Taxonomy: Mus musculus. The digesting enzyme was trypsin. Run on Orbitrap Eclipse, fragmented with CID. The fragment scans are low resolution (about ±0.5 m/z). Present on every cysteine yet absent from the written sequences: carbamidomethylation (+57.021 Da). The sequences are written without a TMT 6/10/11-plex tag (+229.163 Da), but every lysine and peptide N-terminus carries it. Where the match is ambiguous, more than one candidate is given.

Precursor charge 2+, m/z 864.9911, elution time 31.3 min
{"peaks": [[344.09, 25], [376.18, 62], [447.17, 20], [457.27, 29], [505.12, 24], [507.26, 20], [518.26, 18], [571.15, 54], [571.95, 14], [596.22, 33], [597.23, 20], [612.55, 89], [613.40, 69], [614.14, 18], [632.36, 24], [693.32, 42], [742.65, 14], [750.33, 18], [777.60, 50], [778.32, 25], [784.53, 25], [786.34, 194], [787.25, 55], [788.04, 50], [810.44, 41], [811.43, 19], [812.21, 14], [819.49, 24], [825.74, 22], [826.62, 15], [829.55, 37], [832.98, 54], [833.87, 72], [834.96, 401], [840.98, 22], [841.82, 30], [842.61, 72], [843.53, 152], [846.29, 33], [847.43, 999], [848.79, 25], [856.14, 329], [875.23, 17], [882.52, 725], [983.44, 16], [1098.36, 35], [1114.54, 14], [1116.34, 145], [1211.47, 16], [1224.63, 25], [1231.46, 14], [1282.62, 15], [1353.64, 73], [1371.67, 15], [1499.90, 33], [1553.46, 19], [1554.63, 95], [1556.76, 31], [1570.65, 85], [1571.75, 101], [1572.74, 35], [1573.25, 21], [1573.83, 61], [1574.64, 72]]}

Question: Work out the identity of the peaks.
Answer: 376.18 (y1), 447.17 (y2), 518.26 (y3), 632.36 (y4), 847.43 (y6), 1116.34 (y9), 344.09 (b1), 457.27 (b2), 613.40 (b3), 882.52 (b6), 1282.62 (b10), 1353.64 (b11), 829.55 (y6-H2O), 596.22 (b3-NH3), 856.14 (precursor-H2O++)

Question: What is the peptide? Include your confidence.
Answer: NLRPGDSQNAAK, very strong

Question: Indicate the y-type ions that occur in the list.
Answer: y1, y2, y3, y4, y6 and y9.

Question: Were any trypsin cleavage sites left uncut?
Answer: None.

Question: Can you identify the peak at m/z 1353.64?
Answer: m/z 1353.64 = b11; the first 11 residues (NLRPGDSQNAA), charge 1+.